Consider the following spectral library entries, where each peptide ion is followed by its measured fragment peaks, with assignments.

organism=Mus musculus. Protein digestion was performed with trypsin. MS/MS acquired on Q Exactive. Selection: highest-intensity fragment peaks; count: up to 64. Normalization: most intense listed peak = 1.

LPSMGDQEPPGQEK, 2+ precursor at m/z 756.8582
(110.07 0.257)
(120.08 0.073)
(129.10 0.220) "y1-H2O"
(130.09 0.068) "y1-NH3"
(136.08 0.166)
(147.11 0.175) "y1"
(157.10 0.065) "internal PS-CO"
(175.12 0.192)
(183.15 0.228) "a2"
(185.09 0.185) "internal PS"
(186.09 0.053) "internal GQ"
(211.14 0.082) "b2"
(244.17 0.559)
(258.15 0.066) "y2-H2O"
(298.12 0.058)
(298.17 0.170) "b3"
(456.25 0.072)
(488.18 0.086) "internal PSMGD"
(509.24 0.081) "internal PPGQE"
(515.32 0.197)
(558.29 0.216) "y5"
(564.59 0.175)
(586.84 0.099)
(655.34 1.000) "y6"
(700.31 0.307) "y13^2"
(722.31 0.070)
(1084.50 0.142) "y10"
(1303.56 0.096)
Confidence: 0.99